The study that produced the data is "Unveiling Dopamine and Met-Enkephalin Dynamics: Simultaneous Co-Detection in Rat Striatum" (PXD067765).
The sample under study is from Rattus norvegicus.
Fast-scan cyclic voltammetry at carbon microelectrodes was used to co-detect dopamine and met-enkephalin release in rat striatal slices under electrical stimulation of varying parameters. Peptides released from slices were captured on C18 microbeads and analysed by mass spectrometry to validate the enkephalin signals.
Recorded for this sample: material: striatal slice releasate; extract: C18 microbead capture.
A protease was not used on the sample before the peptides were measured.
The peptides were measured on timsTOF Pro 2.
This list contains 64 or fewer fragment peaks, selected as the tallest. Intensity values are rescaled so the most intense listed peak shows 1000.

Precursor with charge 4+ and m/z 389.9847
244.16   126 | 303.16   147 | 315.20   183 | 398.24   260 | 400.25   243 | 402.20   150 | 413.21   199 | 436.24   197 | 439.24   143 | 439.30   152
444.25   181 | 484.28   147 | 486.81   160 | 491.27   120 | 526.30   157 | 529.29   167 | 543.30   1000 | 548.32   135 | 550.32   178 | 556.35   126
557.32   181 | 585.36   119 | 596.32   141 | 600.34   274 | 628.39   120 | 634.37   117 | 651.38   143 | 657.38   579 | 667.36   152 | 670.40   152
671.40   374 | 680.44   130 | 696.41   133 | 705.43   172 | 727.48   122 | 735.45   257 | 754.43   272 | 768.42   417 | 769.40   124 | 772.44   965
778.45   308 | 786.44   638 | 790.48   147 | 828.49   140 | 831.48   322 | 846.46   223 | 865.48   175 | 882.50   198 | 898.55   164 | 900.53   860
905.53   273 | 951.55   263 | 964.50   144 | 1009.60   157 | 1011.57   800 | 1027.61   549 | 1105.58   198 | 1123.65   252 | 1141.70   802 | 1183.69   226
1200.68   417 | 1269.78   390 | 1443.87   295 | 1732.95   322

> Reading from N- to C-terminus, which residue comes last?
K (lysine).

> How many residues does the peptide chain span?
It contains 14 residues.

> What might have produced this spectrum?
ISSKIQKTKVEAPK (99%)

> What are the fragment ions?
y(2) 244.16; y(3) 315.20; y(4) 444.25; y(5) 543.30; y(6) 671.40; y(7) 772.44; y(8) 900.53; y(10) 1141.70; y(11) 1269.78; y(13) 1443.87; b(6) 657.38; y(7)-H2O 754.43; y(9)-NH3 1011.57; y(10)-H2O 1123.65; y(12)-NH3 2+ 670.40; b(4)-H2O 398.24; internal SSK 303.16

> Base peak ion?
The peak at m/z 543.30 is the ion y(5), which here means the last 5 residues (VEAPK), charge 1+.